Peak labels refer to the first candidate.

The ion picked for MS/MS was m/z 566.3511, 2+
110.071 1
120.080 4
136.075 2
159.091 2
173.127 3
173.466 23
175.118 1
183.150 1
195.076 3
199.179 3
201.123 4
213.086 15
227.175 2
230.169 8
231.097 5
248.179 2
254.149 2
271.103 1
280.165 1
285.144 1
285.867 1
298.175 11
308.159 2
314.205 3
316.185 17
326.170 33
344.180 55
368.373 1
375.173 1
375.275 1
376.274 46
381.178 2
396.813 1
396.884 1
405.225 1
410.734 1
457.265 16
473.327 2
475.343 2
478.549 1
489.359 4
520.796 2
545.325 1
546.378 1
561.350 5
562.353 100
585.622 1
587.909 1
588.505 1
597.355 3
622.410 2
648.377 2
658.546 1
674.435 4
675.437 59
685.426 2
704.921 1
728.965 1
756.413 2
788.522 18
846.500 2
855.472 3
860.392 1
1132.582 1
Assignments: imm. W (159.09) | int(SL-CO) (173.13) | int(LL-CO) (199.18) | int(SL) (201.12) | b2-H2O (213.09) | int(LL) (227.18) | whole tag (230.17) | b2 (231.10) | int(SLL) (314.21) | a3 (316.19) | b3-H2O (326.17) | b3 (344.18) | y1 (376.27) | b4 (457.27) | y2-NH3 (545.33) | y2 (562.35) | y3 (675.44) | y4 (788.52)
Call: [+42.0106]-TSLLIWK[+229.1629] [almost certain]
Modified residues: acetylation on the N-terminus and a TMT 6/10/11-plex tag on K7
Chemical formula: C52[13C]4H91N10[15N]O13
Mass error: -2.3 ppm
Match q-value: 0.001
Organism: Chaetomium thermophilum
Order not shown by the fragments: T1-S2

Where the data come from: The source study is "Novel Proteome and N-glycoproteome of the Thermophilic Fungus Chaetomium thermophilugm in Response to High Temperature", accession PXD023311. Sample species: Thermochaetoides thermophila. Recorded for this sample: strain: CGMCC 3.17990; material: mycelium; medium: CCM medium; time: 3 days growth; temperature: 30, 50 and 55 °C mixed in one TMT set; fraction: 4. For digestion, trypsin was used. Acquisition details: instrument Q Exactive Plus, fragmentation HCD.